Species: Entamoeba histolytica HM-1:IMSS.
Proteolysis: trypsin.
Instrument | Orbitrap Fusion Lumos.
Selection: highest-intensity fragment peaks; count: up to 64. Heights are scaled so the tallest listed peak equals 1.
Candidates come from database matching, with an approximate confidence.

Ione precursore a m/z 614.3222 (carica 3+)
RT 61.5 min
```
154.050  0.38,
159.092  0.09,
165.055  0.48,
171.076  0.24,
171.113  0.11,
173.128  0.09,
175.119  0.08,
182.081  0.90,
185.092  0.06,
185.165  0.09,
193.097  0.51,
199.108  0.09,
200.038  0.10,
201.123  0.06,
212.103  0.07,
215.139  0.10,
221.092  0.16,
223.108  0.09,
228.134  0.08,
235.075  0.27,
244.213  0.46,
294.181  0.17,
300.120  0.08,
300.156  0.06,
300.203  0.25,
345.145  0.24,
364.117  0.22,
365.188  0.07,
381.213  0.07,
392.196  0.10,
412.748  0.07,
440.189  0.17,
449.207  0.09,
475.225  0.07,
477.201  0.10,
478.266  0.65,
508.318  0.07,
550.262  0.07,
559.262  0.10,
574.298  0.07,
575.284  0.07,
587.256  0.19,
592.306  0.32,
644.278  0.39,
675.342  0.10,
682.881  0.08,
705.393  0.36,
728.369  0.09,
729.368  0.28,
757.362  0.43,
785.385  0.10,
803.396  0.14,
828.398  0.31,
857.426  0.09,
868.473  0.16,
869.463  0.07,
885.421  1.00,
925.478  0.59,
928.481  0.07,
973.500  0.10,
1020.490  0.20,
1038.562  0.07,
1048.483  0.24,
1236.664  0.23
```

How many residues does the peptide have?
16 amino acid residues.

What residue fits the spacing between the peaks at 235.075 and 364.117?
The peaks are 129.042 apart, matching glutamate (E) with residue mass 129.043.

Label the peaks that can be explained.
294.181 -> y2, 381.213 -> y3, 478.266 -> y4, 592.306 -> y5, 705.393 -> y6, 925.478 -> y8, 1038.562 -> y9, 1236.664 -> y11, 682.881 -> y12²⁺, 235.075 -> b2, 364.117 -> b3, 477.201 -> b4, 803.396 -> b7, 973.500 -> b9, 574.298 -> y5-H2O, 575.284 -> y5-NH3, 171.076 -> b2-CH4SO, 300.120 -> b3-CH4SO, 785.385 -> b7-H2O, 449.207 -> a4

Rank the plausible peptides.
SM(+15.99)EIKPTIGYLNPSFK
Estimated confidence: near certain

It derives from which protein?
ADP ribosylation factor, putative (EHI_073440, C4LXK8), residues 27 to 42.

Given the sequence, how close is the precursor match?
By calculation the m/z is 614.3220, which means an error of +0.4 ppm.